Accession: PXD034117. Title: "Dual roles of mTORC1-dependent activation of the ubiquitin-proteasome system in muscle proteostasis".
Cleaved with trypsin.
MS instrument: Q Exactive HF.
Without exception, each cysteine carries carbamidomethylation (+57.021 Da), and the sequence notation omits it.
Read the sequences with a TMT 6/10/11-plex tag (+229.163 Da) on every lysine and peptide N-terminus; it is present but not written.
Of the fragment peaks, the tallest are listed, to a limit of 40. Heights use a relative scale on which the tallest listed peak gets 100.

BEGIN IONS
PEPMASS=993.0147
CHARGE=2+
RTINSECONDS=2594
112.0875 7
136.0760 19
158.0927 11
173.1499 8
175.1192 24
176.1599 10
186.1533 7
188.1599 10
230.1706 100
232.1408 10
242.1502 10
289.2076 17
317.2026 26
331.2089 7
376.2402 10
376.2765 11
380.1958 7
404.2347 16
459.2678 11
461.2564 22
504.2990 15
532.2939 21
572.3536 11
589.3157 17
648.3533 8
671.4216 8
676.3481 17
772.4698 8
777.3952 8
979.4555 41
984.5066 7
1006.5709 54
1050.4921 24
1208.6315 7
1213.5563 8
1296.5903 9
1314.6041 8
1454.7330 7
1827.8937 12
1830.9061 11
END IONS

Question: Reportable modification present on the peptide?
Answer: No, none to report.

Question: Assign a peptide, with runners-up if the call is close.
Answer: SSGAGSTSDAYTVIQVGR
Estimated confidence: 99%
Other possibilities: -

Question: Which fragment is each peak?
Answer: 112.0875: Imm-R-NH3; 136.0760: Imm-Y; 158.0927: y1-NH3; 175.1192: y1; 230.1706: intact tag; 232.1408: y2; 242.1502: int IQ; 289.2076: a1; 317.2026: b1; 331.2089: y3; 376.2402: a2; 404.2347: b2; 459.2678: y4; 461.2564: b3; 504.2990: a4; 532.2939: b4; 572.3536: y5; 589.3157: b5; 648.3533: a6; 671.4216: y6; 676.3481: b6; 772.4698: y7; 777.3952: b7; 979.4555: b9; 984.5066: precursor-NH3++; 1006.5709: y9; 1050.4921: b10; 1208.6315: y11; 1213.5563: b11; 1296.5903: b12-H2O; 1314.6041: b12

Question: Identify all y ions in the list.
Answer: y1, y2, y3, y4, y5, y6, y7, y9 and y11.

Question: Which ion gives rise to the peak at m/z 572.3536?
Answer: Assignment for m/z 572.3536: y5, i.e. the last 5 residues (IQVGR), charge 1+.

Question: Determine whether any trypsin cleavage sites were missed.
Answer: Missed cleavages: none.